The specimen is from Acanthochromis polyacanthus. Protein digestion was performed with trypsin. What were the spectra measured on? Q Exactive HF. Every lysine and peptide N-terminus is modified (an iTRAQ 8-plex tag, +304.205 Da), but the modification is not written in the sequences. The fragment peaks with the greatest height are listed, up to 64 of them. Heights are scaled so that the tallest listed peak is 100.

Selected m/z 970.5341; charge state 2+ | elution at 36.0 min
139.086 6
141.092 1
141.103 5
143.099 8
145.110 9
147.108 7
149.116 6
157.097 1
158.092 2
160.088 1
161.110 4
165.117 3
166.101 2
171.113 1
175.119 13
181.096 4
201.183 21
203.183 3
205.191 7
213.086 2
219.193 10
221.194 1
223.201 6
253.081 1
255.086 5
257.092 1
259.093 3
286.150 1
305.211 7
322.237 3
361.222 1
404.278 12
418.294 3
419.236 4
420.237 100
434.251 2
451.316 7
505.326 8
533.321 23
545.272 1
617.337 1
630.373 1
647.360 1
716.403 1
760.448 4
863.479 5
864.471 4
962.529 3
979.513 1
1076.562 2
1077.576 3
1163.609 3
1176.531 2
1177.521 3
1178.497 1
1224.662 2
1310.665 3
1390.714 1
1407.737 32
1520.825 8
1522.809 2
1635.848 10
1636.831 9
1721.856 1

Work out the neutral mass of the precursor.
The calculation (m/z − 1.00728) × 2 returns 1939.054 Da.

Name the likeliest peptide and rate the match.
1. DIPFSNVFVSNLQR - 0.99

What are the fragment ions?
{"175.12": "y1 +R", "617.34": "y5", "716.40": "y6 +V", "863.48": "y7 +F", "962.53": "y8 +V", "1076.56": "y9 +N", "1163.61": "y10 +S", "1310.67": "y11 +F", "1407.74": "y12 +P", "1520.83": "y13 +I", "420.24": "b1 +D", "533.32": "b2 +I", "630.37": "b3 +P", "864.47": "b5 +FS", "1077.58": "b7 +NV", "1224.66": "b8 +F", "158.09": "y1-NH3", "286.15": "y2-NH3", "1390.71": "y12-NH3", "505.33": "a2", "545.27": "internal PFSNV", "305.21": "tag ion"}

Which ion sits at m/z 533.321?
What appears at m/z 533.321 is b2, namely the first 2 residues (DI), charge 1+.

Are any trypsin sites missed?
None were missed.